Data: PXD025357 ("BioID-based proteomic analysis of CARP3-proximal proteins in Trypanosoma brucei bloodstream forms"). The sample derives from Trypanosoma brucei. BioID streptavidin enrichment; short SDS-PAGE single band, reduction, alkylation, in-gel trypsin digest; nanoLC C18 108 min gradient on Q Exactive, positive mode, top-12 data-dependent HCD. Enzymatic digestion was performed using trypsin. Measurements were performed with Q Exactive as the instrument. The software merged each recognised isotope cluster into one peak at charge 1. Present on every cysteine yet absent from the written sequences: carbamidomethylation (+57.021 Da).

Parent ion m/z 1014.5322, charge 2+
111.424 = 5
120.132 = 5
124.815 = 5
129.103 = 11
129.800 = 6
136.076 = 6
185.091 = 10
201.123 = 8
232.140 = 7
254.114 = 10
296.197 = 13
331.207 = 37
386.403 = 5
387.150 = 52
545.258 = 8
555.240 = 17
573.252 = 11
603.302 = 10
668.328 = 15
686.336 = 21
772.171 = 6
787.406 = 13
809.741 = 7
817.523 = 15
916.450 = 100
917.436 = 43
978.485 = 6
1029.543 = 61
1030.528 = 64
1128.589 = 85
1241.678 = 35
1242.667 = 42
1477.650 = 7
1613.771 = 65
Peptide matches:
* ITPSSDSVLVIGLENGDVGR (prob. 90%)
Calculated mass: 2027.0535 Da
Share of listed intensity explained: 48%
Backbone bonds with an ion: 6 of 19
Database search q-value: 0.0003
Protein: Uncharacterized protein (Tb03.5L5.770, Q580S1)
Protein's organism: Trypanosoma brucei
Annotation: y2 232.140 | y3 331.207 | PSSD internal 387.150 | PSSDSV internal 573.252 | y9 916.450 | y10 1029.543 | y11 1128.589 | y12 1241.678